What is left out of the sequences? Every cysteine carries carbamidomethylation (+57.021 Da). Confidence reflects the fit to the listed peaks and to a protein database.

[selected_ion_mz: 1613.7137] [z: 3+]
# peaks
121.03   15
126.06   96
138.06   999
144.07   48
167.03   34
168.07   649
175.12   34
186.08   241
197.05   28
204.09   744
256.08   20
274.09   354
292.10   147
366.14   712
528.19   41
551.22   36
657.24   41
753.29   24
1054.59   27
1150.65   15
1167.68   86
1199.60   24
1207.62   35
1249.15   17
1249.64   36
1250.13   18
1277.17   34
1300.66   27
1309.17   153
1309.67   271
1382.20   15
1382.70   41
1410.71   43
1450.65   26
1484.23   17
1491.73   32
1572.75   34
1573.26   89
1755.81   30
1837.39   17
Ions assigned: 138.06 = ox HexNAc fragment, 144.07 = ox HexNAc fragment, 168.07 = ox HexNAc-2H2O, 175.12 = y1, 186.08 = ox HexNAc-H2O, 204.09 = ox HexNAc, 274.09 = ox NeuAc-H2O, 292.10 = ox NeuAc, 366.14 = ox HexHexNAc, 528.19 = ox Hex2HexNAc, 551.22 = y4, 657.24 = ox HexHexNAcNeuAc, 753.29 = y6, 1054.59 = b9, 1150.65 = b10-NH3, 1167.68 = b10, 1207.62 = Y0++, 1309.17 = Y1++, 1309.67 = Y1++ iso1, 1382.20 = Y1+Fuc++, 1382.70 = Y1+Fuc++ iso1, 1410.71 = Y2++, 1491.73 = Y3++, 1572.75 = Y4++, 1573.26 = Y4++ iso1
Peptide call: KIESINQQLLPLGN(HexNAc5Hex6Fuc1NeuAc1)ISDNM(ox)DR
Match confidence: 0.90
Precursor error: +5.2 ppm; Explained intensity: 92%; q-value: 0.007; Source protein: Laminin subunit alpha-3 (LAMA3, Q16787); Location: 2352-2372; Neutral mass: 4838.119 Da

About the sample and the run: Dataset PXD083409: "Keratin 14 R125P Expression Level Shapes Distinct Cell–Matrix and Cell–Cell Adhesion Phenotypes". Sampled organism(s): Homo sapiens. Cells grown 72 h, crosslinked with DTBP, lysed in RIPA, cell bodies washed off, adhesion complexes scraped, acetone-precipitated, in-gel trypsin digested; nanoLC-MS/MS (UltiMate 3000, Q Exactive HF, 60 min gradient), Mascot/Scaffold spectral counting. The sample: material: integrin adhesion complexes from keratinocytes; time: 72 h culture; extract: DTBP-crosslinked integrin adhesion complex isolation, in-gel trypsin digestion. The proteins were cleaved with trypsin. Run on Q Exactive HF.